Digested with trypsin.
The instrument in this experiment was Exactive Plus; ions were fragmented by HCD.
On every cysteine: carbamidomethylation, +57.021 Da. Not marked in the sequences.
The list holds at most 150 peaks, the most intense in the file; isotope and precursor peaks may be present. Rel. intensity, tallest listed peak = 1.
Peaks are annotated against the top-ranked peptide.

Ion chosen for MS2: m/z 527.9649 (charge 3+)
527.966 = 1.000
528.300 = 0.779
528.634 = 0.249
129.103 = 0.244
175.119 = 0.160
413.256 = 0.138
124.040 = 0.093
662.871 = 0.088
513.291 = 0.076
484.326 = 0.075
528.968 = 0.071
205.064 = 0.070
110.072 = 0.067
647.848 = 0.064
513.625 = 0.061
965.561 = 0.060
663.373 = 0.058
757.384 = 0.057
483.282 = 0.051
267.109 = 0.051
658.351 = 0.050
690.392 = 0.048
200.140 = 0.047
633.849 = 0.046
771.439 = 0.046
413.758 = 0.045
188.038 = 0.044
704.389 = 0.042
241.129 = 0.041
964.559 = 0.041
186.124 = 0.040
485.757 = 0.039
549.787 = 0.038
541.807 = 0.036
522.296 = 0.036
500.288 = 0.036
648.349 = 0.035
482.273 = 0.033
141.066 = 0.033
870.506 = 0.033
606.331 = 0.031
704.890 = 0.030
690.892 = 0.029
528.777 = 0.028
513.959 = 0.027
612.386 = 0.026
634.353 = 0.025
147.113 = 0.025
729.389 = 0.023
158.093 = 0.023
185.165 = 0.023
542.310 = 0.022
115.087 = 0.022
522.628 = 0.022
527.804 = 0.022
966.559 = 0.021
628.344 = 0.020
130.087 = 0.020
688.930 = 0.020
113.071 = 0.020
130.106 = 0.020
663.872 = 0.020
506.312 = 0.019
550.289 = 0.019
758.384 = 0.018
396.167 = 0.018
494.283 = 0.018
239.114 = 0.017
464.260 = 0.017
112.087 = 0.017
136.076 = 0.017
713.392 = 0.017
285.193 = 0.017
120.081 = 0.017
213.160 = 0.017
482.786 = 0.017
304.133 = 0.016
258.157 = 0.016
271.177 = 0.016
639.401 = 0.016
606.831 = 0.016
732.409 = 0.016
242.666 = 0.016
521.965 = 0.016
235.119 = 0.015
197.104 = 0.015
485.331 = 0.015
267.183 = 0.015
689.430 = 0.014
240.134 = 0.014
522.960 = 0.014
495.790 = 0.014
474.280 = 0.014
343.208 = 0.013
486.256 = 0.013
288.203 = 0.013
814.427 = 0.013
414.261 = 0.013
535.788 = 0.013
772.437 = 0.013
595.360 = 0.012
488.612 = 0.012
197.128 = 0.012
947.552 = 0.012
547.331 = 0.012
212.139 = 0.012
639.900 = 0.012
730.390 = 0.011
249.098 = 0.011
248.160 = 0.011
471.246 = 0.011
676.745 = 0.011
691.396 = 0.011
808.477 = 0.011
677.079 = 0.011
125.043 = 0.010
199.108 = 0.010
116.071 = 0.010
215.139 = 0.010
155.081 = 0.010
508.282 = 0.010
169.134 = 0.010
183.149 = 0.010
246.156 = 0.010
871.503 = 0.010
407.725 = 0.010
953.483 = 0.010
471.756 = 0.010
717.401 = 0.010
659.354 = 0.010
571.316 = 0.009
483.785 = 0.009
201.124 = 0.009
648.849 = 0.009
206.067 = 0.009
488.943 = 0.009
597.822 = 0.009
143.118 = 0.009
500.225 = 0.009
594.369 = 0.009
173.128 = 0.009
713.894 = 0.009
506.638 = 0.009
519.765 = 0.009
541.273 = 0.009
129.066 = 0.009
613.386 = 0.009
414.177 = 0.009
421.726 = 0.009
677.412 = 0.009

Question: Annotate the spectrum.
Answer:
R-NH3 immonium 112.087
y1-NH3+ 158.093
y1+ 175.119
b3++ 186.124
b2-NH3+ 241.129
y4++ 242.666
b2+ 258.157
y2-NH3+ 271.177
y2+ 288.203
y7++ 413.256
y7++ iso1 413.758
y7++ iso2 414.261
b4-H2O+ 482.273
y4+ 484.326
y4+ iso1 485.331
b8++ 485.757
b8++ iso1 486.256
y12+++ 494.283
b4+ 500.288
prec-H2O+++ 521.965
prec+++ 527.966
prec+++ iso1 528.300
prec+++ iso2 528.634
prec+++ iso3 528.968
b9-NH3++ 541.273
y9++ 541.807
y9++ iso1 542.310
b9++ 549.787
b9++ iso1 550.289
y5-NH3+ 595.360
y10++ 606.331
y10++ iso1 606.831
y5+ 612.386
y5+ iso1 613.386
b5+ 628.344
b11++ 647.848
b11++ iso1 648.349
b11++ iso2 648.849
y11++ 662.871
y11++ iso1 663.373
y11++ iso2 663.872
b12++ 704.389
b12++ iso1 704.890
a6+ 729.389
a6+ iso1 730.390
y12-NH3++ 732.409
b6+ 757.384
b6+ iso1 758.384
y7-NH3+ 808.477
b8-NH3+ 953.483

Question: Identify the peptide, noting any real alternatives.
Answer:
1. TRLEQEGRQPVIR [99%]